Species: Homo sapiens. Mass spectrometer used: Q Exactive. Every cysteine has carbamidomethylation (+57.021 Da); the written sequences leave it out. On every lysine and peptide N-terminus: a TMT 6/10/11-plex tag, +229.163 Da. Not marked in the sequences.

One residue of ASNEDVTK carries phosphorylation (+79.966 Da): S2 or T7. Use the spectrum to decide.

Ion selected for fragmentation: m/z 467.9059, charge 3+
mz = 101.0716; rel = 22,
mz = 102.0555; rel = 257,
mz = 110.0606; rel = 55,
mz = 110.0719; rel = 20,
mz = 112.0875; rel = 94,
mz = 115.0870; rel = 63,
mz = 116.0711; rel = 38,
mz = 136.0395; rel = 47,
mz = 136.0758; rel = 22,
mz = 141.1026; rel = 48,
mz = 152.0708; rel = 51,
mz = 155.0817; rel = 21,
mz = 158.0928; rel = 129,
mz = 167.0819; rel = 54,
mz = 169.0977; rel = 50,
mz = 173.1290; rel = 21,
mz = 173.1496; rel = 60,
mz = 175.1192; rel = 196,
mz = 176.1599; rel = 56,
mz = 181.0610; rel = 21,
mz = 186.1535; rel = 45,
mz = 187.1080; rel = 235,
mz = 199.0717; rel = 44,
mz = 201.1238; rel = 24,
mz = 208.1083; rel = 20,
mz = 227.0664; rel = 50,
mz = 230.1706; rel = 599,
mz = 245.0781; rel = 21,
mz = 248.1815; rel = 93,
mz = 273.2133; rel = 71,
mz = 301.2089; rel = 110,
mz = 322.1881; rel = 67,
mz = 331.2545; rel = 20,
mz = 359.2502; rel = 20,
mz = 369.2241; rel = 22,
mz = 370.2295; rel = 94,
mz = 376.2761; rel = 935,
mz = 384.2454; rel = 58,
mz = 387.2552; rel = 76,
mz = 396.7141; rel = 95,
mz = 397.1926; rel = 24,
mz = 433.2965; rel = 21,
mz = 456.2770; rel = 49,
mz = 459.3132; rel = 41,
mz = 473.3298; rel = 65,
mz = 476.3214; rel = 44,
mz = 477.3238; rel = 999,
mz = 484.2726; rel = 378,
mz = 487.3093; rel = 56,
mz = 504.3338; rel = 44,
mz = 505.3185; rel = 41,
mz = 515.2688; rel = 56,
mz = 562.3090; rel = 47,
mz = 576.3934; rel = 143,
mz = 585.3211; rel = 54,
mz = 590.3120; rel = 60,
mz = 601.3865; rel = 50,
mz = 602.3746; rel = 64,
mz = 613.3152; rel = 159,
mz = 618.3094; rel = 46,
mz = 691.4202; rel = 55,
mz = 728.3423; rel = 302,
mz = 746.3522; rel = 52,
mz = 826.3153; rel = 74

The observation of y2 at 477.3238, y3 at 576.3934 and b5 at 826.3153 is consistent with S2 and inconsistent with T7. The modification is placed on S2, which gives AS[+79.9663]NEDVTK.

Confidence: 0.99
Peak labels:
376.2761 → y1 +K
477.3238 → y2 +T
576.3934 → y3 +V
691.4202 → y4 +D
301.2089 → b1 +A
826.3153 → b5
359.2502 → y1-NH3
459.3132 → y2-H2O
370.2295 → b2-H3PO4
484.2726 → b3-H3PO4
613.3152 → b4-H3PO4
728.3423 → b5-H3PO4
273.2133 → a1
173.1290 → internal VT-CO
201.1238 → internal VT
227.0664 → internal ED-H2O
245.0781 → internal ED
102.0555 → immonium E
230.1706 → intact tag